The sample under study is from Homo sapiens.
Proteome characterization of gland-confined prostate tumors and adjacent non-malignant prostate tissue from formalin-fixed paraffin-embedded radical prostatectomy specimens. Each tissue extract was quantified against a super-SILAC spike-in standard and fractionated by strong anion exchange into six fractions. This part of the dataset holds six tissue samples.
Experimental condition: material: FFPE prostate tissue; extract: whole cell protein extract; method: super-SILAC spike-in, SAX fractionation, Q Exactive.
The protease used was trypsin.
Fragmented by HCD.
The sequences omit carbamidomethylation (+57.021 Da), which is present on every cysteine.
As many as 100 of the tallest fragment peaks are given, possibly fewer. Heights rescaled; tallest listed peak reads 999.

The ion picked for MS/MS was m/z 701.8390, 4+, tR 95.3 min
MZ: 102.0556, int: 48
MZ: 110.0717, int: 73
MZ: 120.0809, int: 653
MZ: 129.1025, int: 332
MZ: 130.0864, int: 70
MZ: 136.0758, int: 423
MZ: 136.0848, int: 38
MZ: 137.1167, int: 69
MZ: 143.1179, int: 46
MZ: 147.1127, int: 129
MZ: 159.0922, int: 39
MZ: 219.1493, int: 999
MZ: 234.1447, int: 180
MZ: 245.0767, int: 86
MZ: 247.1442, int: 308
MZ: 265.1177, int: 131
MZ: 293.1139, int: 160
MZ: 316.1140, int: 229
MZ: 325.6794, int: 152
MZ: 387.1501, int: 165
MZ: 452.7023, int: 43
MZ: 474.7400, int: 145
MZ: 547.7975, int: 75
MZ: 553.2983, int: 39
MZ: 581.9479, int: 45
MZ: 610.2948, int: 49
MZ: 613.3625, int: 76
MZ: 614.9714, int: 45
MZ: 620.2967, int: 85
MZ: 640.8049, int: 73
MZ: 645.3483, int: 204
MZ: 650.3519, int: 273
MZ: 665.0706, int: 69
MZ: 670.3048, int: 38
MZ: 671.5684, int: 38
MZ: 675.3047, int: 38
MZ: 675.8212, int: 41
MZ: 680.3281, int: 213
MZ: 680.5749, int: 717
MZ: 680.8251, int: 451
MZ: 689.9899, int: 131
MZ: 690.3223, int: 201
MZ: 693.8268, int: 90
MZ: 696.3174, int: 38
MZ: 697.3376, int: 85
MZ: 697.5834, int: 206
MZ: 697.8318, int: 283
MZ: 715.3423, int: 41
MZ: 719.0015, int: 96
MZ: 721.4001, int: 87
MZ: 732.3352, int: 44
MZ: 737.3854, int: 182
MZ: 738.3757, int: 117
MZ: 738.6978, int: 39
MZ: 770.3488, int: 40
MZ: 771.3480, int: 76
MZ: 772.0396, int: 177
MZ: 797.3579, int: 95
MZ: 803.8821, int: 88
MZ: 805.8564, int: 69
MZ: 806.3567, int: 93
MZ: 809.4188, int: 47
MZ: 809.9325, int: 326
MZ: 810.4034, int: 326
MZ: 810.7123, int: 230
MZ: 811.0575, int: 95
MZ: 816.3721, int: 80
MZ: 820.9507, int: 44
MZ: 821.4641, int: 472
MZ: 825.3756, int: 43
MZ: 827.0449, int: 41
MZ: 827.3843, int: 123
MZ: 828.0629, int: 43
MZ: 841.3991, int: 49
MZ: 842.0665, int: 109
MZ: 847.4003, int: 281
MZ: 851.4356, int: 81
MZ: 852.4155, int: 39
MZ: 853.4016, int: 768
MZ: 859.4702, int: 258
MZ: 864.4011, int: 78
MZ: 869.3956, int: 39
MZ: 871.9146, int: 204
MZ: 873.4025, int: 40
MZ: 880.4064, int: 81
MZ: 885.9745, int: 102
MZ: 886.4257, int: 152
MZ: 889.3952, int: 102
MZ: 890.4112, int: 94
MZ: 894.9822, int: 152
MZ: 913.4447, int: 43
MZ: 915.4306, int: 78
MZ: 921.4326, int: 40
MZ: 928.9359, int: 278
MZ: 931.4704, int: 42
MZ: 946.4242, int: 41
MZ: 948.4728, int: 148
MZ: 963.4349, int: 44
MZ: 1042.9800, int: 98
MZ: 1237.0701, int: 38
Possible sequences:
1. FVEDTKNEVHEREGWPNSPYGVSK (confidence 0.99)
Mods: none
Precursor error: +2.4 ppm
Neutral mass: 2803.327 Da
Annotated peaks: a2 at 219.1493, y22^3 at 853.4016, imm F at 120.0809, imm Y at 136.0758, y1-H2O at 129.1025, b2 at 247.1442, precursor-NH3^4 13C at 697.8318, b15^2 at 928.9359, y6 at 650.3519, precursor-NH3^4 at 697.5834, y15^2 at 871.9146, b17^3 13C at 690.3223, y7 at 737.3854, y2 at 234.1447, y20^3 at 772.0396, y23^3 at 886.4257, y6^2 at 325.6794, y9 at 948.4728, y9^2 at 474.7400, b17^3 at 689.9899, y1 at 147.1127, b14-NH3^2 at 827.3843, y19^3 at 738.3757, y18^2 at 1042.9800, b18^3 at 719.0015, int(ED) at 245.0767, precursor-H2O^4 at 697.3376, y8 at 851.4356, imm H at 110.0717, y1-NH3 at 130.0864, y23^4 at 665.0706, imm E at 102.0556, b8 at 963.4349, b8-NH3 at 946.4242, y5 at 553.2983, imm W at 159.0922